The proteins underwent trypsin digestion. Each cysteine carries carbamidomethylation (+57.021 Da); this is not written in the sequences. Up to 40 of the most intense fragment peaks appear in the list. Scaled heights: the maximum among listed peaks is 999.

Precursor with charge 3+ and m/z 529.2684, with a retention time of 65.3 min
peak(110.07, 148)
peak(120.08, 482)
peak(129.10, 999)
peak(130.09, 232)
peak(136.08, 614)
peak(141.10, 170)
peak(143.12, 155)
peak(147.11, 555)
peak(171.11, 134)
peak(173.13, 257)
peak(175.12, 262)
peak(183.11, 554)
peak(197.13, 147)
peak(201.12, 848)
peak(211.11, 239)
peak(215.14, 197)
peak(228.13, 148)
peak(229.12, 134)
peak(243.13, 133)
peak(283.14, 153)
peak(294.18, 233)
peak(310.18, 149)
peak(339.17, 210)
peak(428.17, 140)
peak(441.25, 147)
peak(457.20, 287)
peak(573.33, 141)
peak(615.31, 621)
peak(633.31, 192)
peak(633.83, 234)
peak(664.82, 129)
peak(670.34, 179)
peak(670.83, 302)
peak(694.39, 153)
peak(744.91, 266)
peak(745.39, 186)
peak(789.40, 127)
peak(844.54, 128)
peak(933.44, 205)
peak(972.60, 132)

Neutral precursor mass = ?
Neutral mass = 3 × (m/z − 1.00728) = 1584.783 Da.

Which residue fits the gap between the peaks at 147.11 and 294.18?
Taking the difference yields 147.07, in agreement with phenylalanine (F), residue mass 147.07.

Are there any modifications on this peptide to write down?
No modification to report.

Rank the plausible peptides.
* EVQPAKEEAYFFK	0.99

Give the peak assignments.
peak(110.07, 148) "?"
peak(120.08, 482) "Imm-F"
peak(129.10, 999) "y1-H2O"
peak(130.09, 232) "y1-NH3"
peak(136.08, 614) "Imm-Y"
peak(141.10, 170) "?"
peak(143.12, 155) "?"
peak(147.11, 555) "y1"
peak(171.11, 134) "?"
peak(173.13, 257) "?"
peak(175.12, 262) "?"
peak(183.11, 554) "?"
peak(197.13, 147) "?"
peak(201.12, 848) "a2"
peak(211.11, 239) "b2-H2O"
peak(215.14, 197) "?"
peak(228.13, 148) "internal VQ"
peak(229.12, 134) "b2"
peak(243.13, 133) "?"
peak(283.14, 153) "?"
peak(294.18, 233) "y2"
peak(310.18, 149) "?"
peak(339.17, 210) "b3-H2O"
peak(428.17, 140) "?"
peak(441.25, 147) "y3"
peak(457.20, 287) "?"
peak(573.33, 141) "?"
peak(615.31, 621) "y10²⁺"
peak(633.31, 192) "?"
peak(633.83, 234) "?"
peak(664.82, 129) "?"
peak(670.34, 179) "y11-H2O²⁺"
peak(670.83, 302) "y11-NH3²⁺"
peak(694.39, 153) "?"
peak(744.91, 266) "?"
peak(745.39, 186) "?"
peak(789.40, 127) "?"
peak(844.54, 128) "?"
peak(933.44, 205) "y7"
peak(972.60, 132) "?"

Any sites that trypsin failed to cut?
Yes, 1; the enzyme did not cut after K6.

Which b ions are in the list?
b2.

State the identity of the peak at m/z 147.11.
The ion observed at m/z 147.11 is y1. It represents the last residue (K), charge 1+.

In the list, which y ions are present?
y1, y2, y3, y7 and y10.